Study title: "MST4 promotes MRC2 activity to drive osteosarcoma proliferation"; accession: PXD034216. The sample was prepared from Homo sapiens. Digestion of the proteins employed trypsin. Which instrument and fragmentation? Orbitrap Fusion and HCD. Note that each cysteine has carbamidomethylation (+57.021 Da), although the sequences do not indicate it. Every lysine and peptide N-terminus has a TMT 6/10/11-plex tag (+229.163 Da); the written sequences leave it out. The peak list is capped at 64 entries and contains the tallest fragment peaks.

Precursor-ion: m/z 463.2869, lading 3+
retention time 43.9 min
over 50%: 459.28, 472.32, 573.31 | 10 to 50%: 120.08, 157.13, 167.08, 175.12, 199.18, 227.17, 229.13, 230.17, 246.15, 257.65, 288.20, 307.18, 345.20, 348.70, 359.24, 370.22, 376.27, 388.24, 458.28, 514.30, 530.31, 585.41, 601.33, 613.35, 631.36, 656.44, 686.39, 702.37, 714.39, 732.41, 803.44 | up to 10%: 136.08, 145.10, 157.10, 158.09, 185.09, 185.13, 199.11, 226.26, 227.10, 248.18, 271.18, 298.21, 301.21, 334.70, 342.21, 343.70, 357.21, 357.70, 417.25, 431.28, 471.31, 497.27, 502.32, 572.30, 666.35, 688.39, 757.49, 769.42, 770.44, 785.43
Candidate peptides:
1) ASAATTAILIAR [secure]
PTMs: only the fixed ones; Theoretical neutral mass: 1386.8398 Da; Matched intensity: 55%; Bonds covered: 11 of 11; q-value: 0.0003; From protein: Glia-derived nexin (SERPINE2, P07093); Measured neutral mass: 1386.839 Da; Residues the ladder does not order: none
Marked peaks:
int. AI-CO: 157.13
y1-NH3: 158.09
y1: 175.12
int. AI: 185.13
int. IL-CO: 199.18
int. IL: 227.17
y2-NH3: 229.13
whole tag: 230.17
y2: 246.15
int. AIL: 298.21
b1: 301.21
y3-NH3: 342.21
y3: 359.24
b2: 388.24
a3: 431.28
b3: 459.28
y4: 472.32
a4: 502.32
b4: 530.31
y5: 585.41
b5-H2O: 613.35
b5: 631.36
y6: 656.44
b6-H2O: 714.39
b6: 732.41
y7: 757.49
b7-H2O: 785.43
b7: 803.44